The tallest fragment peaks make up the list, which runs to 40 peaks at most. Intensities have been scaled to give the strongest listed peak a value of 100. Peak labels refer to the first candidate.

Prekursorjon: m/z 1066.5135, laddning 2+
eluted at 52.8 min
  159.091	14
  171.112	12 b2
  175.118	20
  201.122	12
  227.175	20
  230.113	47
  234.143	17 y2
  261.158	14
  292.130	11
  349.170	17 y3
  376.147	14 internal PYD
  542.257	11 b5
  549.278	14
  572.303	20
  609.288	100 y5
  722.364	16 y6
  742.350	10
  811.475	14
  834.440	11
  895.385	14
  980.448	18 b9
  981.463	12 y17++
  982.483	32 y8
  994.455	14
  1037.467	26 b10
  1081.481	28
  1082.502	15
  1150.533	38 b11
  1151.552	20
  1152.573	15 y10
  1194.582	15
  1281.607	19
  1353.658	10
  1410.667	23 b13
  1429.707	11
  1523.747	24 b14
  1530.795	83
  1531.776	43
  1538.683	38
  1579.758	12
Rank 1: AVNQEVSDHGLPYLPYDSK [99%]
Mods: none
Elemental formula: C95H142N24O32
Mass error: -4.6 ppm
Share of listed intensity explained: 41%
Bond coverage: 9 of 18
Protein match: Lactoperoxidase (LPO, P22079)
Species: Homo sapiens
Cleavage: one end was not made by the enzyme
Order not shown by the fragments: A1-V2, N3-E5, V6-H9, P12-Y13, P15-Y16, S18-K19

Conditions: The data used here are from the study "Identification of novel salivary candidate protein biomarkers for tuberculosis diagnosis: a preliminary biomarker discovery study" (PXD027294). The specimen is from Homo sapiens. Saliva from people presenting with symptoms suggestive of tuberculosis was profiled by label-free shotgun proteomics to find candidate diagnostic protein biomarkers. Eleven confirmed TB cases were age-matched with eleven patients with other respiratory diseases, and pooled TB and non-TB samples were also run. The sample: material: saliva. Cleavage enzyme: trypsin. How were the spectra acquired? On Q Exactive, using HCD.